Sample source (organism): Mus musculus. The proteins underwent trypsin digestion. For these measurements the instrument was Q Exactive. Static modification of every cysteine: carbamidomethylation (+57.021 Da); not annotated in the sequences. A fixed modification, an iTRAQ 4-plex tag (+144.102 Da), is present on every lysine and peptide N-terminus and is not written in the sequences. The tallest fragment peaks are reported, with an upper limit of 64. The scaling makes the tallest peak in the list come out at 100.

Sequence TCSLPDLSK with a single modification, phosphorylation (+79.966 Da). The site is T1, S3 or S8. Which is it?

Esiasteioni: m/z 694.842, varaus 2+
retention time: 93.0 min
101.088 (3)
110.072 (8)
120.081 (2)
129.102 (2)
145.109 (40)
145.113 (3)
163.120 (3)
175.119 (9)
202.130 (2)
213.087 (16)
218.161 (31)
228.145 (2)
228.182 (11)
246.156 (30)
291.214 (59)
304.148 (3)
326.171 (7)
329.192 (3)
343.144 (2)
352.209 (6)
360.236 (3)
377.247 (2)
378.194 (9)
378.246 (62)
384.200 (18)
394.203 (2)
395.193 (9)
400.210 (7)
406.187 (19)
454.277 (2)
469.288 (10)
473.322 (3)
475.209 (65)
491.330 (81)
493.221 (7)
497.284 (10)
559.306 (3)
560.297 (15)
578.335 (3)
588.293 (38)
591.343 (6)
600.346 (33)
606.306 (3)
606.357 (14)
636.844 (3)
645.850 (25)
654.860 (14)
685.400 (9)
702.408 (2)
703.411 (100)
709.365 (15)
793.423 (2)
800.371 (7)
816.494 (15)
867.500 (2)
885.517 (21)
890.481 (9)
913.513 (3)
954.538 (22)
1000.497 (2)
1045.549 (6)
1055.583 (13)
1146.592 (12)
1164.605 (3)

The modification must be on S3, not on T1, to fit b1 at 246.156 and b2 at 406.187. It is S3, and not S8, that fits y2 at 378.246, y3 at 491.330 and y5 at 703.411. Site assignment: S3 (TCS(+79.97)LPDLSK).

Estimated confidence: confident, 99%
Peak assignments: 291.21 y1, 378.25 y2, 491.33 y3, 606.36 y4, 703.41 y5, 352.21 y5++, 816.49 y6, 246.16 b1, 406.19 b2, 360.24 y2-H2O, 473.32 y3-H2O, 685.40 y5-H2O, 885.52 y7-H3PO4, 1045.55 y8-H3PO4, 475.21 b3-H3PO4, 588.29 b4-H3PO4, 800.37 b6-H3PO4, 1000.50 b8-H3PO4, 218.16 a1, 378.19 a2, 645.85 p-H3PO4++, 213.09 internal PD, 326.17 internal LPD, 145.11 tag ion